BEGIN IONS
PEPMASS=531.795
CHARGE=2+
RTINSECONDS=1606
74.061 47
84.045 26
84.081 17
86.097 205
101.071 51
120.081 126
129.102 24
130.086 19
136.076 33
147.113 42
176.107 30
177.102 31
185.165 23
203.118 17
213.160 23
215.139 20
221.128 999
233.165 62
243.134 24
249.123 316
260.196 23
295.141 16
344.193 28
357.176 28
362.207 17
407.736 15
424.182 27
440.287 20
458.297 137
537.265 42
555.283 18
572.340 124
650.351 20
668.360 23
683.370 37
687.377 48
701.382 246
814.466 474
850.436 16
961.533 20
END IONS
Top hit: TFIENPTIK - almost certain, 99%
Mods: none; Molecular formula: C49H79N11O15; Theoretical neutral mass: 1061.5757 Da; Intensity explained: 86%; Bonds covered: 7 of 8; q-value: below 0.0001; Source protein: Oligomycin sensitivity conferral protein (NEZAVI_LOCUS1067, A0A9P0H1H8); Taxon: Nezara viridula; Neutral mass: 1061.575 Da
Peak assignments: 147.113 y(1)+ | 260.196 y(2)+ | 458.297 y(4)+ | 572.340 y(5)+ | 701.382 y(6)+ | 814.466 y(7)+ | 407.736 y(7)++ | 961.533 y(8)+ | 249.123 b(2)+ | 362.207 b(3)+ | 129.102 y(1)-H2O+ | 130.086 y(1)-NH3+ | 440.287 y(4)-H2O+ | 683.370 y(6)-H2O+ | 344.193 b(3)-H2O+ | 74.061 a(1)+ | 221.128 a(2)+ | 215.139 internal-TI | 243.134 internal-IE | 357.176 internal-IEN | 84.045 imm. E-H2O | 84.081 imm. K-NH3 | 86.097 imm. L/I | 120.081 imm. F

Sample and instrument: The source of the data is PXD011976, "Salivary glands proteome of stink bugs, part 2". Sample: Nezara viridula. For digestion, trypsin was used. Run on Q Exactive Plus.